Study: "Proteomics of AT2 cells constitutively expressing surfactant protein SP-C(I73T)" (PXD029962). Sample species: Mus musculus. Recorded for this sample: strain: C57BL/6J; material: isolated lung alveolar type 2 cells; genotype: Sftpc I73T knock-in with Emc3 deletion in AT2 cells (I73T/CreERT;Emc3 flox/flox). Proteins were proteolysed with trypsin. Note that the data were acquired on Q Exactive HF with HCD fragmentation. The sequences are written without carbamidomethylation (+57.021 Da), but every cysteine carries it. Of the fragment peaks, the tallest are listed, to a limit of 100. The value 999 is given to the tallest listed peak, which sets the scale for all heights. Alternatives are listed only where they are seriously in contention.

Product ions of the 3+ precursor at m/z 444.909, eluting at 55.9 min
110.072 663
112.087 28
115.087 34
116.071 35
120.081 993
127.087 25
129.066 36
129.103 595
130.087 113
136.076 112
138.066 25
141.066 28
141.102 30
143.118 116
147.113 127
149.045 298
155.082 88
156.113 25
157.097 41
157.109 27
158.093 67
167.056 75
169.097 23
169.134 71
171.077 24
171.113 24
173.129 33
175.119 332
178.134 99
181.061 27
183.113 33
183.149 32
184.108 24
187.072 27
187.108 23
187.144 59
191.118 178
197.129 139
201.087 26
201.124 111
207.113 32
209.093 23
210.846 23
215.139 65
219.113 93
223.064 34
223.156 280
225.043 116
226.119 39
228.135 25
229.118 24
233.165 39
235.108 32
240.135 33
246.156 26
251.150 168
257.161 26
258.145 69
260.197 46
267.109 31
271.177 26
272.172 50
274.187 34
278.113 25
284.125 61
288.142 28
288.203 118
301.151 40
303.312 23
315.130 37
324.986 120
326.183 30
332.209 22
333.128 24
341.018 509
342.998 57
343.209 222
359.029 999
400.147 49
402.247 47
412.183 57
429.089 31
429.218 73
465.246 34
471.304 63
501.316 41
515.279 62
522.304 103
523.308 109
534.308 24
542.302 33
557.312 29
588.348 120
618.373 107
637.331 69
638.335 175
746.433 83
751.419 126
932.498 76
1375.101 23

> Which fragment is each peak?
- y1, 175.119
- y2, 246.156
- y3, 343.209
- y4, 471.304
- y5, 618.373
- y6, 746.433
- y8, 932.498
- y9^2, 515.279
- b2, 157.097
- y1-18, 157.109
- y1-17, 158.093
- y3-17, 326.183
- a2, 129.103
- int. PGE, 284.125
- int. GEQ, 315.130
- int. PGEQ, 412.183
- Imm-R-17, 112.087
- Imm-F, 120.081

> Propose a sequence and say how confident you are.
{"GVFPGEQFKPAR": "almost certain"}